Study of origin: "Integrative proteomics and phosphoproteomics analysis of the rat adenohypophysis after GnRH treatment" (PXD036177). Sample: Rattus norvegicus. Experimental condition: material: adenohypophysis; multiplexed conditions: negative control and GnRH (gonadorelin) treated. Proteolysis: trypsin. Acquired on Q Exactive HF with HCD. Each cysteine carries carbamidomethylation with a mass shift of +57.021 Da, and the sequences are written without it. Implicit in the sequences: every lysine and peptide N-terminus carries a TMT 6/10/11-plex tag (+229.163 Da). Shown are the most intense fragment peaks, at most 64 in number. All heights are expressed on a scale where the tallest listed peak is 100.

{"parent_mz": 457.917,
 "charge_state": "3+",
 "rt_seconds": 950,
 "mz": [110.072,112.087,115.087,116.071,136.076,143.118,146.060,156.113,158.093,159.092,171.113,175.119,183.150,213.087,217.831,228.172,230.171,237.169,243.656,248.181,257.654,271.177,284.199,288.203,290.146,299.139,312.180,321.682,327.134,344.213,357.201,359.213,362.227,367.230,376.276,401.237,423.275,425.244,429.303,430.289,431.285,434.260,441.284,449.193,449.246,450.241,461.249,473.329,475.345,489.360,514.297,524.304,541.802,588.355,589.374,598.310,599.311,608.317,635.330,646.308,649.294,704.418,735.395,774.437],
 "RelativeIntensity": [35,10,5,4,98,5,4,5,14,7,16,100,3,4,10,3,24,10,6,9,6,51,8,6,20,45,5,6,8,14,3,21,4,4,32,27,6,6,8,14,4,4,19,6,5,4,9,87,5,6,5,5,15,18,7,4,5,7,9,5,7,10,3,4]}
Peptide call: SLHRPFDDR (fairly confident, 90%)
Chemical formula: C57[13C]4H95N18[15N]O17
Explained intensity: 27%
Observed mass: 1370.729 Da
Matched peaks: 110.072 = imm H, 112.087 = imm R-NH3, 158.093 = y(1)-NH3, 175.119 = y(1), 230.171 = tag ion, 290.146 = y(2), 362.227 = b(4)²⁺, 430.289 = b(2), 541.802 = b(7)²⁺, 599.311 = b(8)²⁺, 649.294 = y(5)